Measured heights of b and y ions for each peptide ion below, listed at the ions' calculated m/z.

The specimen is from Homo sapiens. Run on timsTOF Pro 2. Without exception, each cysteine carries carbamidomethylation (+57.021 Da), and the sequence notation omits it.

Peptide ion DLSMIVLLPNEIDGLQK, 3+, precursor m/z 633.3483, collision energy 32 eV
316.150 <416> (b3+)
445.277 <370> (y4+)
447.191 <566> (b4+)
507.267 <999> (y9++)
560.275 <647> (b5+)
560.304 <612> (y5+)
659.343 <473> (b6+)
673.388 <150> (y6+)
772.427 <531> (b7+)
802.430 <445> (y7+)
885.511 <139> (b8+)
916.473 <185> (y8+)
1013.526 <578> (y9+)
1126.610 <318> (y10+)
1239.694 <150> (y11+)
1338.734 <260> (b12+)
1338.763 <121> (y12+)

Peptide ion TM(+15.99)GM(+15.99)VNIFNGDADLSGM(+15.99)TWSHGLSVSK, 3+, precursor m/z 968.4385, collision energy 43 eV
306.112 <669> (b3+)
420.245 <999> (y4+)
551.288 <639> (y10++)
552.216 <939> (b5+)
590.351 <569> (y6+)
653.316 <659> (y12++)
666.259 <629> (b6+)
779.343 <230> (b7+)
814.442 <759> (y8+)
926.411 <699> (b8+)
932.431 <769> (y18++)
989.452 <939> (y19++)
1040.454 <250> (b9+)
1062.986 <759> (y20++)
1101.569 <220> (y10+)
1119.528 <509> (y21++)
1176.550 <639> (y22++)
1226.084 <729> (y23++)
1328.113 <460> (y25++)
1392.658 <320> (y13+)

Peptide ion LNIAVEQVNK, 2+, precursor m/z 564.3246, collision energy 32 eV
228.134 <351> (b2+)
261.156 <44> (y2+)
341.218 <21> (b3+)
360.224 <123> (y3+)
412.255 <162> (b4+)
488.283 <170> (y4+)
511.324 <172> (b5+)
617.325 <972> (y5+)
640.366 <160> (b6+)
716.394 <956> (y6+)
768.425 <216> (b7+)
787.431 <999> (y7+)
867.493 <106> (b8+)
900.515 <474> (y8+)
1014.558 <210> (y9+)

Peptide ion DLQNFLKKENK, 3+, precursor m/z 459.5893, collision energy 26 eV
261.156 <226> (y2+)
323.698 <166> (y5++)
357.177 <172> (b3+)
390.198 <144> (y3+)
453.774 <294> (y7++)
510.795 <529> (y8++)
518.293 <360> (y4+)
558.806 <122> (b9++)
574.825 <999> (y9++)
618.288 <64> (b5+)
631.367 <222> (y10++)
646.388 <228> (y5+)
731.372 <98> (b6+)
759.472 <326> (y6+)
906.541 <24> (y7+)
1020.584 <134> (y8+)

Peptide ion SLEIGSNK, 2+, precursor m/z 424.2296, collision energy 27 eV
330.166 <117> (b3+)
405.209 <153> (y4+)
500.271 <129> (b5+)
518.293 <999> (y5+)
587.304 <122> (b6+)
647.336 <174> (y6+)
760.420 <155> (y7+)

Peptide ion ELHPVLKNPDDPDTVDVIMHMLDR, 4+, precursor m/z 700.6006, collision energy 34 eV
336.168 <867> (y5++)
380.193 <537> (b3+)
466.272 <677> (b8++)
507.765 <479> (y8++)
534.270 <644> (y4+)
565.278 <735> (y9++)
572.311 <297> (b10++)
629.825 <867> (b11++)
671.329 <974> (y5+)
689.398 <413> (b6+)
771.376 <999> (y13++)
802.370 <190> (y6+)
817.493 <215> (b7+)
828.890 <471> (y14++)
886.403 <512> (y15++)
893.436 <503> (b16++)
915.454 <545> (y7+)
931.536 <347> (b8+)
934.930 <512> (y16++)
942.971 <619> (b17++)
991.951 <586> (y17++)
1014.522 <281> (y8+)
1055.998 <413> (y18++)
1112.541 <83> (y19++)
1444.692 <239> (y12+)

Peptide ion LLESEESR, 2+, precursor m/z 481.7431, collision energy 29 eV
227.175 <123> (b2+)
262.151 <155> (y2+)
356.218 <121> (b3+)
391.194 <127> (y3+)
520.236 <138> (y4+)
607.268 <464> (y5+)
736.311 <999> (y6+)
849.395 <540> (y7+)

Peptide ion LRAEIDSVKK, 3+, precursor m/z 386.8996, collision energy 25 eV
270.192 <236> (b2+)
275.208 <107> (y2+)
341.230 <285> (b3+)
374.276 <184> (y3+)
461.308 <425> (y4+)
470.272 <999> (b4+)
523.304 <107> (y9++)
576.335 <431> (y5+)
583.356 <631> (b5+)
689.419 <148> (y6+)
698.383 <170> (b6+)
785.415 <110> (b7+)
884.484 <181> (b8+)

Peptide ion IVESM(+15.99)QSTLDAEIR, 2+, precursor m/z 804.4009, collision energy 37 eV
213.160 <222> (b2+)
288.203 <466> (y2+)
342.202 <562> (b3+)
417.246 <962> (y3+)
429.234 <451> (b4+)
488.283 <481> (y4+)
576.270 <340> (b5+)
603.310 <999> (y5+)
704.328 <422> (b6+)
716.394 <540> (y6+)
791.360 <481> (b7+)
817.441 <451> (y7+)
892.408 <474> (b8+)
904.473 <910> (y8+)
1005.492 <429> (b9+)
1032.532 <348> (y9+)
1179.567 <681> (y10+)
1191.556 <385> (b11+)
1266.599 <118> (y11+)
1320.599 <363> (b12+)
1395.642 <355> (y12+)

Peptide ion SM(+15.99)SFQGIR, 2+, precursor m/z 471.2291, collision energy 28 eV
235.075 <75> (b2+)
322.107 <55> (b3+)
345.224 <123> (y3+)
469.175 <72> (b4+)
473.283 <386> (y4+)
620.352 <337> (y5+)
654.255 <64> (b6+)
707.383 <999> (y6+)
767.339 <32> (b7+)
854.419 <49> (y7+)

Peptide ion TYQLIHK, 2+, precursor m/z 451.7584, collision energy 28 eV
265.118 <718> (b2+)
284.172 <548> (y2+)
393.177 <522> (b3+)
397.256 <646> (y3+)
506.261 <470> (b4+)
510.340 <561> (y4+)
619.345 <490> (b5+)
638.398 <999> (y5+)
756.404 <215> (b6+)
801.462 <666> (y6+)

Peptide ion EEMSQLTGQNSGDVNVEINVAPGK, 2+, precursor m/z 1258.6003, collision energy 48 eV
301.187 <770> (y3+)
372.224 <493> (y4+)
471.293 <278> (y5+)
477.165 <513> (b4+)
585.336 <736> (y6+)
605.224 <430> (b5+)
698.420 <618> (y7+)
718.308 <389> (b6+)
819.355 <506> (b7+)
827.462 <999> (y8+)
876.377 <652> (b8+)
926.531 <423> (y9+)
1004.435 <486> (b9+)
1040.573 <930> (y10+)
1118.478 <687> (b10+)
1139.642 <90> (y11+)
1205.510 <347> (b11+)
1262.532 <194> (b12+)
1311.690 <534> (y13+)
1398.722 <250> (y14+)
1476.627 <229> (b14+)
1512.765 <243> (y15+)
1689.738 <409> (b16+)

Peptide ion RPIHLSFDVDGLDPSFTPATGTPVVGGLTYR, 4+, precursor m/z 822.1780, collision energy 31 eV
481.277 <914> (y9++)
483.761 <631> (b8++)
504.304 <236> (b4+)
552.314 <207> (y4+)
590.809 <650> (b10++)
609.336 <443> (y5+)
610.835 <895> (y12++)
617.388 <471> (b5+)
619.320 <688> (b11++)
666.357 <999> (y6+)
675.862 <763> (b12++)
694.880 <490> (y14++)
733.375 <820> (b13++)
765.425 <659> (y7+)
825.418 <650> (b15++)
864.494 <189> (y8+)
910.981 <575> (y18++)
949.476 <584> (b17++)
961.547 <679> (y9+)
968.494 <207> (y19++)
1033.521 <481> (b19++)
1062.594 <217> (y10+)
1084.045 <415> (b20++)
1111.060 <358> (y22++)
1112.555 <519> (b21++)
1119.616 <603> (y11+)
1163.079 <528> (b22++)
1211.605 <547> (b23++)
1220.663 <198> (y12+)
1388.753 <207> (y14+)
1465.743 <829> (b13+)

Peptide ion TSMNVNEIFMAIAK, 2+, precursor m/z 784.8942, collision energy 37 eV
331.234 <999> (y3+)
402.271 <452> (y4+)
434.170 <799> (b4+)
533.239 <200> (b5+)
533.312 <886> (y5+)
647.282 <365> (b6+)
680.380 <495> (y6+)
776.324 <478> (b7+)
793.464 <313> (y7+)
922.507 <573> (y8+)
1036.550 <321> (y9+)
1135.618 <426> (y10+)
1167.517 <122> (b10+)
1249.661 <608> (y11+)
1351.638 <530> (b12+)